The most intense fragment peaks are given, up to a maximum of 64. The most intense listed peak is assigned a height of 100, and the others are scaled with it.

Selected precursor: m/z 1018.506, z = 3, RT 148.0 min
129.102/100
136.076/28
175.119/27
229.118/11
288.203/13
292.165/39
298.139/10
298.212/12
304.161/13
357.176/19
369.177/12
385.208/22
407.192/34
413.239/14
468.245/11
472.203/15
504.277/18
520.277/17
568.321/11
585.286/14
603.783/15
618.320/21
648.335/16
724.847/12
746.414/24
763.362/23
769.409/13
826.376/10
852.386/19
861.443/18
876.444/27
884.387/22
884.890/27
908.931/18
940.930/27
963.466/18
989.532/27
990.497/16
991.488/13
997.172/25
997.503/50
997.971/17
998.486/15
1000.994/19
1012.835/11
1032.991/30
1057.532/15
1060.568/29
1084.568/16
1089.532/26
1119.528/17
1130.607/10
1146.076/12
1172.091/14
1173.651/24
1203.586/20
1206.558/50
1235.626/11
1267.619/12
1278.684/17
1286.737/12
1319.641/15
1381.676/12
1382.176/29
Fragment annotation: y1 +R 175.119, y2 +E 304.161, y4 +TV 504.277, y5 +N 618.320, y6 +K 746.414, y7 +D 861.443, y9 +EE 1119.528, y10 +S 1206.558, y10^2 603.783, y11 +L 1319.641, y12^2 +E 724.847, y15^2 +GM(ox)D 884.387, y16^2 +L 940.930, y18^2 +AI 1032.991, y19^2 +I 1089.532, y20^2 +I 1146.076, y21^2 +D 1203.586, y22^2 +Q 1267.619, y24^2 +DL 1381.676, b2 +YK 292.165, b3 +D 407.192, b4 +L 520.277, b5 +Q 648.335, b6 +D 763.362, b7 +I 876.444, b8 +I 989.532, b9 +A 1060.568, b10 +I 1173.651, b11 +L 1286.737, y15-64^2 852.386, y16-64^2 908.931, y18-64^2 1000.994, y19-64^2 1057.532, y22-64^2 1235.626, prec-64^3 997.172, prec-17^3 1012.835, int DL 229.118, int IIA 298.212, int DLQ 357.176, int DIIA 413.239, int DLQD 472.203, imm. Y 136.076, y15^2 isotope 884.890, prec-64^3 isotope 997.503, y24^2 isotope 1382.176
Peptide matches:
  YKDLQDIIAILGM(ox)DELSEEDKNTVER: 0.99
Mods: oxidation on M13 | Chemical formula: C130H213N33O49S | Calculated monoisotopic mass: 3052.4911 Da | Intensity explained: 73% | Backbone bonds with an ion: 20 of 25 | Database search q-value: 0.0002 | Measured neutral mass: 3052.496 Da | Stretches of unproven order: Y1-K2, G12-D14, T23-V24

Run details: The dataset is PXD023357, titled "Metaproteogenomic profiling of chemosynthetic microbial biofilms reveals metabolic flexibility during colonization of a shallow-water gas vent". Metaproteogenomic study of filamentous chemosynthetic microbial biofilms at a shallow-water CO2/H2S gas vent, comparing a young biofilm (grown 4 days on glass slides) with an established filament community on rocks. One sample of each stage was analysed by label-free metaproteomics, with metagenomes used for protein identification. Conditions of this sample: organism: microbial mat metagenome (Epsilon- and Gammaproteobacteria); material: filamentous microbial biofilm; setting: shallow-water marine gas vent, about 3 m depth; extract: total protein, Laemmli buffer and urea, in-gel trypsin digest; method: label-free nanoLC-MS/MS, C18, Q Exactive HF, data-dependent acquisition. The peptides result from digestion with trypsin.